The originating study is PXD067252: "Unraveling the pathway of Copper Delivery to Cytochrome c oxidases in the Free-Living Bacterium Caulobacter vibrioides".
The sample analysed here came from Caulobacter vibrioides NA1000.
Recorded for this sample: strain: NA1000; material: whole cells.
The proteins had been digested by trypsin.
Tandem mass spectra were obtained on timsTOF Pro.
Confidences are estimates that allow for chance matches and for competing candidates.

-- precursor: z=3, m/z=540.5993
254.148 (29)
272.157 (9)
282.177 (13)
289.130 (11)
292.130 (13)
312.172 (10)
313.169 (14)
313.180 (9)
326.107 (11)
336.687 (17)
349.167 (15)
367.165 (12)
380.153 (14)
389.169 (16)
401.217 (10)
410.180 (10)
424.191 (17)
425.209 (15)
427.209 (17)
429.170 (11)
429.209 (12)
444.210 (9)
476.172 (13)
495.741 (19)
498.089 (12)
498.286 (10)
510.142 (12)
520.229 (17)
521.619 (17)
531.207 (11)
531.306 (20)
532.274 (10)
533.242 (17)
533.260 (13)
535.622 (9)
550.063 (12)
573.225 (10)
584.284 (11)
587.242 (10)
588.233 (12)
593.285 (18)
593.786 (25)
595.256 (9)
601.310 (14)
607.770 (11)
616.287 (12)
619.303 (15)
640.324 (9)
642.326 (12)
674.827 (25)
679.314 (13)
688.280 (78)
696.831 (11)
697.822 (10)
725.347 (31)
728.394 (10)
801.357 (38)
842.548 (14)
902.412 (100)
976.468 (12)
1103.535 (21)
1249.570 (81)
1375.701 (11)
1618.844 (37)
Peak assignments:
* 312.172 = y2 +HR
* 427.209 = y3 +D
* 587.242 = y4 +C(cam)
* 688.280 = y5 +T
* 801.357 = y6 +L
* 902.412 = y7 +T
* 1249.570 = y10 +M(ox)TV
* 674.827 = y11 2+ +V
* 725.347 = y12 2+ +T
* 272.157 = b3 +VAT
* 619.303 = b6 +VM(ox)T
* 410.180 = y3-NH3
* 616.287 = y10-H2O 2+
* 254.148 = b3-H2O
* 601.310 = b6-H2O
Call: VATVM(ox)TVTLTC(cam)DHR
Confidence in the match: 99%
Elemental formula: C66H114N20O23S2
Calculated mass: 1618.7807 Da
Cleavages seen: 10 of 13
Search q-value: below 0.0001
Organism: Caulobacter vibrioides
Measured neutral mass: 1618.776 Da